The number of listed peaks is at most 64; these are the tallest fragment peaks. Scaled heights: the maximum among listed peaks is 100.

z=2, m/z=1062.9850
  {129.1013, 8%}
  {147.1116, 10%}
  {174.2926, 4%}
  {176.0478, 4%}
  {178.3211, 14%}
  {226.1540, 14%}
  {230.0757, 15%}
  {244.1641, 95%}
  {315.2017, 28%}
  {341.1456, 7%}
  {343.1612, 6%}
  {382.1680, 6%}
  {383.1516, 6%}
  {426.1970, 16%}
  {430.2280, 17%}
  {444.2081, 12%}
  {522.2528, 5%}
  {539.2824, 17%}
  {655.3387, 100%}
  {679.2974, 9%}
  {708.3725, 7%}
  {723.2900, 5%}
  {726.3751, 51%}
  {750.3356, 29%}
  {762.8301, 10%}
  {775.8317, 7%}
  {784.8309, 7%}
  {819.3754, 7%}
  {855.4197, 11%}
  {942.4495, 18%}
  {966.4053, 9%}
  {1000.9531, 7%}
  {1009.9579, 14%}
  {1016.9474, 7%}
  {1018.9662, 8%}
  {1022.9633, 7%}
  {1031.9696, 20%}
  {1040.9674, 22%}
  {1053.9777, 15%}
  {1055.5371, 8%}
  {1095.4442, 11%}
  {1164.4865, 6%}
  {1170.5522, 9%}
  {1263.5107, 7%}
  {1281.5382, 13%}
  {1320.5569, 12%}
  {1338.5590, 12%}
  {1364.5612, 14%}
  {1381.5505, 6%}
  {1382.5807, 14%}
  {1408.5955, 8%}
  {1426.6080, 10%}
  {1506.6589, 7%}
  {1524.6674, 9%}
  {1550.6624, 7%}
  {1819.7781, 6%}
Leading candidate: DNLTLWTSDLSEAPQDAPK with an aluminium ion in place of three protons (+23.958 Da); the site is not settled
Probability: 90%
Source protein: RHTO0S02e05248g1_1 (RHTO0S_02e05248g, A0A061APK9) | Protein positions: 229-247 | Taxon: Rhodotorula toruloides | Observed mass: 2123.955 Da
Assignments:
- 147.1116: y1
- 244.1641: y2
- 315.2017: y3
- 430.2280: y4
- 655.3387: y6
- 726.3751: y7
- 855.4197: y8
- 942.4495: y9
- 1055.5371: y10
- 1281.5382: y12
- 1382.5807: y13
- 784.8309: y14++
- 230.0757: b2
- 343.1612: b3
- 444.2081: b4
- 129.1013: y1-H2O
- 226.1540: y2-H2O
- 708.3725: y7-H2O
- 775.8317: y14-H2O++
- 426.1970: b4-H2O
- 539.2824: b5-H2O
- 1550.6624: b14-NH3
- 1053.9777: p-H2O++
- 341.1456: PQD internal

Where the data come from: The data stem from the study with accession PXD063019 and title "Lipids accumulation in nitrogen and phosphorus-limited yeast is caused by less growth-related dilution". The study's record names Yarrowia lipolytica and Rhodotorula toruloides. Digestion of the proteins employed trypsin. MS/MS fragmentation: HCD.